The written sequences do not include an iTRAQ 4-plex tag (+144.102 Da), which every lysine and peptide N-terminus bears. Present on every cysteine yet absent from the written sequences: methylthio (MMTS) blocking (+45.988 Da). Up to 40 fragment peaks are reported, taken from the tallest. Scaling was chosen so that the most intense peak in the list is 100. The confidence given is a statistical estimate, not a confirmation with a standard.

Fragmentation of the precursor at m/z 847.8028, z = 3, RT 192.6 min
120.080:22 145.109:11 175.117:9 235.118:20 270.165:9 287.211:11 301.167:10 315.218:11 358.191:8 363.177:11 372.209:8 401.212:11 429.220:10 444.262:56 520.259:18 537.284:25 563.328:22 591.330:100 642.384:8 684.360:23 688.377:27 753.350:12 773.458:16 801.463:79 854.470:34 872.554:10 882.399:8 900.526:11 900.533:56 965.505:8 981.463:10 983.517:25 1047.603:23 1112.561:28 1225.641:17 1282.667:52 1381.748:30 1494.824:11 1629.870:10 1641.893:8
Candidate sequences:
- GLEFPLVFLVGLEEGLFPHQR	very strong
PTMs: only the fixed ones
Precursor mass error: -1.9 ppm
Share of listed intensity explained: 77%
From protein: DNA 3'-5' helicase (uvrD, A0A179BLW9)
Location: 557-577
Residues the ladder does not order: G1-L2, G15-L16, P18-Q20
Peak annotations: 120.080 imm. F; 145.109 cleaved tag; 175.117 y1; 315.218 b2; 444.262 b3; 520.259 y4-NH3; 537.284 y4; 591.330 b4; 684.360 y5; 688.377 b5; 801.463 b6; 854.470 y7; 900.533 b7; 965.505 y8-H2O; 983.517 y8; 1047.603 b8; 1112.561 y9; 1225.641 y10; 1282.667 y11; 1381.748 y12; 1494.824 y13; 1641.893 y14

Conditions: Taxon: Acidithiobacillus ferrooxidans ATCC 53993. Sample details: strain: ATCC 53993; material: cells; itraq mix: control (114), adapted to 100 mM CdSO4 (115), 60 min shock in 75 mM CdSO4 (116). Enzyme: trypsin. Spectrometer: TripleTOF 5600.